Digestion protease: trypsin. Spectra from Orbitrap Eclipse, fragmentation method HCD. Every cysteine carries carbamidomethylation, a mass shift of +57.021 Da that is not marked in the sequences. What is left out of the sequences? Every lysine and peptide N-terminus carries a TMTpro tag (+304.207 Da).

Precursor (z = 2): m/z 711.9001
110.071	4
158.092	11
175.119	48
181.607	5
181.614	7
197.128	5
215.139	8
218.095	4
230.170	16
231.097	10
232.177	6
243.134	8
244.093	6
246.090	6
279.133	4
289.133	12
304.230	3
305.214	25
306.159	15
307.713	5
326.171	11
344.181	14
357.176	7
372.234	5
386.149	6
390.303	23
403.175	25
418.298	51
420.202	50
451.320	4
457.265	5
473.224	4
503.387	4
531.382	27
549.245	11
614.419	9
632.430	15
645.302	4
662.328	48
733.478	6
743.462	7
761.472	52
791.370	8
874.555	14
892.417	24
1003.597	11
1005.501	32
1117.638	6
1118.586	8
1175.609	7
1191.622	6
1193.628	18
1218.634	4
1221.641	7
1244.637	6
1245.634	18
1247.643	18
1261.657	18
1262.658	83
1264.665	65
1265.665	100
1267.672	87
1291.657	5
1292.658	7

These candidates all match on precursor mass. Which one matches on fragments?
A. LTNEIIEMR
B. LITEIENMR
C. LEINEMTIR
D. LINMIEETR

Candidate B. Tally of matched b and y ions: 5 for A, 15 for B, 3 for C and 5 for D.

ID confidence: high, 99%
Ion assignments: 175.119 [y1 +R], 306.159 [y2 +M], 420.202 [y3 +N], 549.245 [y4 +E], 662.328 [y5 +I], 791.370 [y6 +E], 892.417 [y7 +T], 1005.501 [y8 +I], 418.298 [b1 +L], 531.382 [b2 +I], 632.430 [b3 +T], 761.472 [b4 +E], 874.555 [b5 +I], 1003.597 [b6 +E], 1117.638 [b7 +N], 158.092 [y1-NH3], 289.133 [y2-NH3], 403.175 [y3-NH3], 645.302 [y5-NH3], 614.419 [b3-H2O], 743.462 [b4-H2O], 390.303 [a1], 503.387 [a2], 733.478 [a4], 197.128 [int(IT-H2O)], 215.139 [int(IT)], 218.095 [int(NM-CO)], 231.097 [int(TE)], 243.134 [int(EI)], 244.093 [int(EN)], 246.090 [int(NM)], 326.171 [int(ITE-H2O)], 344.181 [int(ITE)], 357.176 [int(IEN)], 457.265 [int(ITEI)], 473.224 [int(TEIE)], 305.214 [whole tag]